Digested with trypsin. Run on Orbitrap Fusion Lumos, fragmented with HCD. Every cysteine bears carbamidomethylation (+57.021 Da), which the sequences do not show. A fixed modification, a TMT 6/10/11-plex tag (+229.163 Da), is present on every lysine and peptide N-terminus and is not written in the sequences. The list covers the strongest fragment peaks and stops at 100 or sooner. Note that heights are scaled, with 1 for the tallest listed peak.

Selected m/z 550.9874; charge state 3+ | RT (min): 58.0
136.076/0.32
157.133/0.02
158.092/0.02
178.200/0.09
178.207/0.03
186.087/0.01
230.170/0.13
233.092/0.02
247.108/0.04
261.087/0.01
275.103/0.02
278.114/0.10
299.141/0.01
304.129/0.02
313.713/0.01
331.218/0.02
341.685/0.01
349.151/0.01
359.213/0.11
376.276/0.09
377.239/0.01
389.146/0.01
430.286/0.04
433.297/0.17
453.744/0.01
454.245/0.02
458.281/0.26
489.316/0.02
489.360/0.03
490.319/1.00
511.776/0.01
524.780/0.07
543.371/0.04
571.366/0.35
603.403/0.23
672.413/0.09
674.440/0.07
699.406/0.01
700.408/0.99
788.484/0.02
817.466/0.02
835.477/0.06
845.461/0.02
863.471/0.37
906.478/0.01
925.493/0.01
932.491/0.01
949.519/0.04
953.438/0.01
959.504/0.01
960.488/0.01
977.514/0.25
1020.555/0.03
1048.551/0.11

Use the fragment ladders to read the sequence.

A neutral mass of 1649.940 Da follows from the precursor at m/z 550.9874 with charge 3+.

y series from the C-terminal end, starting value H2O + H+ (19.018):
y1 376.276: +357.258 = K(+229.16)
y2 433.297: +57.021 = G
y3 490.319: +57.022 = G
y4 603.403: +113.084 = L/I
y5 674.440: +71.037 = A
y6 788.484: +114.044 = N
Last y -> MH+ (whole peptide): 862.46 = a gap (residues unknown)

From the N-terminus, the b series, with one proton (1.007) as its origin:
b1 359.213: +358.206 = E with the terminal +229.16
b2 458.281: +99.068 = V
b3 571.366: +113.085 = L/I
b4 700.408: +129.042 = E
b5 863.471: +163.063 = Y
b6 977.514: +114.043 = N
b7 1048.551: +71.037 = A

The matched peptide reads EVLEYNALGGK and has a calculated mass of 1649.939 Da. These steps cannot tell L from I.

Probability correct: 99%
Labelled peaks: 136.076 immonium Y, 158.092 internal NA-28, 186.087 internal NA, 230.170 cleaved tag, 278.114 internal YN, 331.218 a(1), 349.151 internal YNA, 359.213 b(1), 376.276 y(1), 430.286 a(2), 433.297 y(2), 458.281 b(2), 490.319 y(3), 543.371 a(3), 571.366 b(3), 603.403 y(4), 672.413 a(4), 674.440 y(5), 700.408 b(4), 788.484 y(6), 835.477 a(5), 845.461 b(5)-18, 863.471 b(5), 949.519 a(6), 959.504 b(6)-18, 960.488 b(6)-17, 977.514 b(6), 1020.555 a(7), 1048.551 b(7)